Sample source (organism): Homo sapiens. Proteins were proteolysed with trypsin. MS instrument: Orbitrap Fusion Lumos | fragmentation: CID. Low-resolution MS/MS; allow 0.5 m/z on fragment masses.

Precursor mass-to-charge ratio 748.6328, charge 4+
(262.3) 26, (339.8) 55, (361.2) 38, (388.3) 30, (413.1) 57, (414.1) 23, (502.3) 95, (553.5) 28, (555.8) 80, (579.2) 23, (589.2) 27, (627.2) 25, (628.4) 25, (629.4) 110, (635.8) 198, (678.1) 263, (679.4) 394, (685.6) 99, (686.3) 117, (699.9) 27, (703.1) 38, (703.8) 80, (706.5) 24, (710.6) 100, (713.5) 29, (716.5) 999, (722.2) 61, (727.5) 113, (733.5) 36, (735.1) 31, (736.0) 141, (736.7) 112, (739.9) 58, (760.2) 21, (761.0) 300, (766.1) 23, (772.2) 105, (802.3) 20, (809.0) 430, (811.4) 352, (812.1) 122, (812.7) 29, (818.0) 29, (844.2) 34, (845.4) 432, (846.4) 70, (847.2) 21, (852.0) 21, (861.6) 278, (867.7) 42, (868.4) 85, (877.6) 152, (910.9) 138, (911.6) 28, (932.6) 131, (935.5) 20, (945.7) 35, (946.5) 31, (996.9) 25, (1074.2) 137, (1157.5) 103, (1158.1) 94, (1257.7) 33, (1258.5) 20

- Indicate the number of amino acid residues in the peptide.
  The peptide is 20 residues long.

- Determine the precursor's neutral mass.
  Using (m/z − 1.00728) × 4, the mass is 2990.502 Da.

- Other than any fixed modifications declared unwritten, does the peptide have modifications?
  Yes. To report: a TMTpro tag on the N-terminus, carbamidomethylation on C13 and a TMTpro tag on K14.

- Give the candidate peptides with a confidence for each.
  (+304.21)-TFYEPGEEITYSC(+57.02)K(+304.21)PGYVSR
Certainty: confident, 99%

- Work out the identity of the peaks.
  m/z 716.5: y16³⁺ or b3
m/z 845.4: b4
m/z 809.0: b11-H2O²⁺
m/z 679.4: y9²⁺
m/z 811.4: y11²⁺
m/z 761.0: y10²⁺
m/z 861.6: b12²⁺
m/z 678.1: y6 or y15-H2O³⁺
m/z 635.8: y8²⁺
m/z 1074.2: y16²⁺
m/z 932.6: y13²⁺ or b13-H2O²⁺
m/z 727.5: b10-H2O²⁺
m/z 736.7: b10²⁺
m/z 629.4: b8²⁺
m/z 1157.5: b14²⁺
m/z 868.4: y12²⁺
m/z 846.4: b4 iso1
m/z 339.8: y6²⁺
m/z 361.2: y3
m/z 1257.7: b8
m/z 818.0: b11²⁺
m/z 262.3: y2
m/z 996.9: y14²⁺

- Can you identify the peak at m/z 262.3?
  The annotation at m/z 262.3 is y2, which stands for the last 2 residues (SR), charge 1+.

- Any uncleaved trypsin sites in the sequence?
  There are none.

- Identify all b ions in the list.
  b4, b8, b10, b11, b12 and b14.